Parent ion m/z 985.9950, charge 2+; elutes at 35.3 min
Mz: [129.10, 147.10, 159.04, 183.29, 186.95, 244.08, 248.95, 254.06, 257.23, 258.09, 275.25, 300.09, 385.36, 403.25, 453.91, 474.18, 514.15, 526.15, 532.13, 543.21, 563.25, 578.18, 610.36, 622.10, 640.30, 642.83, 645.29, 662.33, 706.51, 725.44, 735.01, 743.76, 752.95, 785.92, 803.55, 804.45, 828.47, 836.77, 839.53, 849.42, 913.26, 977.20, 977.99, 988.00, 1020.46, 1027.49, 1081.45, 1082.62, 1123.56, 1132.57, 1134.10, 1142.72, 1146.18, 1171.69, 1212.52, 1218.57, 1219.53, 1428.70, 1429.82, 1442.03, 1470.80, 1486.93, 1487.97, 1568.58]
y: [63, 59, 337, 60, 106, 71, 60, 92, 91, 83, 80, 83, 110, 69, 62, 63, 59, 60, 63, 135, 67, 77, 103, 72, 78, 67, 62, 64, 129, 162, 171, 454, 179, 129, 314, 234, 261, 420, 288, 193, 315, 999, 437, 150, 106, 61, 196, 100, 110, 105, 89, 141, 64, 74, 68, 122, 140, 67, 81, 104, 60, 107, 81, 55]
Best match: EGLWGPIHELGHNQQQK
Probability correct: 0.99
Competing matches: nothing close
PTMs: none; Protein match: TRPM8 channel-associated factor homolog (LOC108711268, A0A1L8GZZ1); Residues: 734-750
Fragment ions: 977.20 -> p-H2O²⁺; 743.76 -> y13²⁺; 836.77 -> y14²⁺; 913.26 -> b16²⁺; 839.53 -> y7; 1081.45 -> y9; 725.44 -> a7; 543.21 -> b5; 1218.57 -> y10; 186.95 -> b2; 1132.57 -> b10; 1082.62 -> y9 13C; 300.09 -> b3; 275.25 -> y2; 640.30 -> b6; 1171.69 -> b11-H2O; 403.25 -> y3; 1428.70 -> y12; 129.10 -> y1-H2O; 645.29 -> y5; 526.15 -> b5-NH3; 147.10 -> y1; 514.15 -> y4-NH3; 1568.58 -> b14

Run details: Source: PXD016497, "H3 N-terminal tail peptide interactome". The sample derives from Xenopus laevis. The protein sample was treated with trypsin for digestion. The fragmentation method was HCD, and the measurements were made on Orbitrap Fusion. Fragment masses are of low resolution, good to about 0.5 m/z.